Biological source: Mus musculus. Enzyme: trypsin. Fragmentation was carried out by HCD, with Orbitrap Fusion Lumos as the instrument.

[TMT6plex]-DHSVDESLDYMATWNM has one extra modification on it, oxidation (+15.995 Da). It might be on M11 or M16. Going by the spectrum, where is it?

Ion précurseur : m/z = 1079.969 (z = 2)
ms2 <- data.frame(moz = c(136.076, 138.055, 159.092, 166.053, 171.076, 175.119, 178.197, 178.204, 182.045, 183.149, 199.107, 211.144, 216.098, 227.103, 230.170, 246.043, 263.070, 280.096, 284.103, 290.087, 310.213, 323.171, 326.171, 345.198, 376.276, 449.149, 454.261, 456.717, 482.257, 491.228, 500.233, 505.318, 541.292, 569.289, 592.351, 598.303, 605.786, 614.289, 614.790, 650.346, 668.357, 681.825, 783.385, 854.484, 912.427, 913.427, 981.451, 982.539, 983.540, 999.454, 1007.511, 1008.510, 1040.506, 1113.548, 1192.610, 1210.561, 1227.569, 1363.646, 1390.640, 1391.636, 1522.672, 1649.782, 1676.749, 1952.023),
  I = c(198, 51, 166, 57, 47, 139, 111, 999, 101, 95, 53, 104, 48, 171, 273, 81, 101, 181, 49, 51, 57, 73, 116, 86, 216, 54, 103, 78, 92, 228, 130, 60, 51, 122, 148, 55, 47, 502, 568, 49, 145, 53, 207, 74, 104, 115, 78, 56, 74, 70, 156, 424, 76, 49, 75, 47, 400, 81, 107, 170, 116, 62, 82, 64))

ion(s): y1 at 166.053 and y2 at 280.096 | fits: M16 | does not fit: M11. The modification is placed on M16, which gives [TMT6plex]-DHSVDESLDYMATWNM[Oxidation].

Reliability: high, 99%
Fragment assignments: immonium Y = 136.076 | immonium W = 159.092 | y1 = 166.053 | y2-CH4SO = 216.098 | tag ion = 230.170 | y2-NH3 = 263.070 | y2 = 280.096 | b1 = 345.198 | y3-NH3 = 449.149 | a2 = 454.261 | b2 = 482.257 | a3 = 541.292 | b3 = 569.289 | b9^2 = 614.289 | b9^2 M+1 = 614.790 | b4-H2O = 650.346 | b4 = 668.357 | b5 = 783.385 | b6 = 912.427 | b6 M+1 = 913.427 | b7-H2O = 981.451 | b7 = 999.454 | b9 = 1227.569 | b10 = 1390.640 | b10 M+1 = 1391.636